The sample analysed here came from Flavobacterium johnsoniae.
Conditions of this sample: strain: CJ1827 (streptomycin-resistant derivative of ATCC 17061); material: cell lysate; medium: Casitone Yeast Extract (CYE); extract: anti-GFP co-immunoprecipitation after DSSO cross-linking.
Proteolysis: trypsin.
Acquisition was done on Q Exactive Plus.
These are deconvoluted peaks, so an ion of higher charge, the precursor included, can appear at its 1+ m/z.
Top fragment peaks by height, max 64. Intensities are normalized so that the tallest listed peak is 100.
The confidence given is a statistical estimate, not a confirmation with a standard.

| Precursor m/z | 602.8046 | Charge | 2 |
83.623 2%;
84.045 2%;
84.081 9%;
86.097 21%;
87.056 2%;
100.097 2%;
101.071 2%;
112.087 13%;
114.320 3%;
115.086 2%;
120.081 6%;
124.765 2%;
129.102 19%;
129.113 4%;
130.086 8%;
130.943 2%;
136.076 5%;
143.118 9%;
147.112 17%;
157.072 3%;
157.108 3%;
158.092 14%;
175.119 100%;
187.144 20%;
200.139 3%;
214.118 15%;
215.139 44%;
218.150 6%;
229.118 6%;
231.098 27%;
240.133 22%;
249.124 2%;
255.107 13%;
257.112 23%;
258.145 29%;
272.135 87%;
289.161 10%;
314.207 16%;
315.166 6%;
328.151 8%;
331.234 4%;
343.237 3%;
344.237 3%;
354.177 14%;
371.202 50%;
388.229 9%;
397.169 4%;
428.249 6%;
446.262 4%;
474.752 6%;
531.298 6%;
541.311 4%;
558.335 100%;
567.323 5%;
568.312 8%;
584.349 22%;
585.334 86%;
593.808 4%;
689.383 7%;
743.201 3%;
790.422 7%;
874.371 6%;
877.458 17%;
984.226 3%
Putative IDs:
#1 [Formyl]-DLASTKDDLAK, 80%
Neutral mass: 1203.595 Da
Annotation: 147.11 y1 +K, 218.15 y2 +A, 331.23 y3 +L, 446.26 y4 +D, 689.38 y6 +KD, 790.42 y7 +T, 877.46 y8 +S, 474.75 y9++ +A, 531.30 y10++ +L, 257.11 b2 +[Formyl]-DL, 328.15 b3 +A, 874.37 b8, 129.10 y1-H2O, 130.09 y1-NH3, 200.14 y2-H2O, 314.21 y3-NH3, 428.25 y4-H2O, 397.17 b4-H2O, 229.12 a2, 593.81 precursor-H2O++, 84.08 Imm-K-NH3, 86.10 Imm-L/I